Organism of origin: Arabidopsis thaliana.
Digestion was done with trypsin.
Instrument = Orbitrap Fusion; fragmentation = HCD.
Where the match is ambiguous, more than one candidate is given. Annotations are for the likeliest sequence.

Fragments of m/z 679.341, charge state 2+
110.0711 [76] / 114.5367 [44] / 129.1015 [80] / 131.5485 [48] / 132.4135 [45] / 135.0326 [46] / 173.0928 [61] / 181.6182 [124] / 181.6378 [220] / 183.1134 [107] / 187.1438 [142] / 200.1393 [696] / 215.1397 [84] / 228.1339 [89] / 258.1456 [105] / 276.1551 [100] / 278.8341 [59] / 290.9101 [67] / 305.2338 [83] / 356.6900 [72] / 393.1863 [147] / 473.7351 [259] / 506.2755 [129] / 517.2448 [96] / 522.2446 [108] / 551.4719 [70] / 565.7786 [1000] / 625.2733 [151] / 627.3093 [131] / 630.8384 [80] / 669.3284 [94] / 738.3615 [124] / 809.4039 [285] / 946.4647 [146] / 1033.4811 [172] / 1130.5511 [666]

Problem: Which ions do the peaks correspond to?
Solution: 110.0711 is imm H, 129.1015 is y1-H2O, 200.1393 is a2, 228.1339 is b2, 258.1456 is y2-H2O, 276.1551 is y2, 393.1863 is internal-PSHA, 473.7351 is y8++, 506.2755 is internal-PSHAI, 517.2448 is y9++, 565.7786 is y10++, 625.2733 is y5, 738.3615 is y6, 809.4039 is y7, 946.4647 is y8, 1033.4811 is y9, 1130.5511 is y10

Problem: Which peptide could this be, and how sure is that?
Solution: NLPSHAIYGEEK - secure, 99%

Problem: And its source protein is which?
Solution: Bifunctional phosphatase IMPL2, chloroplastic (HISN7, Q6NPM8), residues 138 to 149 (not unique: other genes encoding it, 3).

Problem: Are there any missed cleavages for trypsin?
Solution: No missed cleavages.

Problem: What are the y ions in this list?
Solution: y2, y5, y6, y7, y8, y9 and y10.

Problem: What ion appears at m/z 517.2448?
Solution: Peak m/z 517.2448 -> y9++: the last 9 residues (SHAIYGEEK), charge 2+.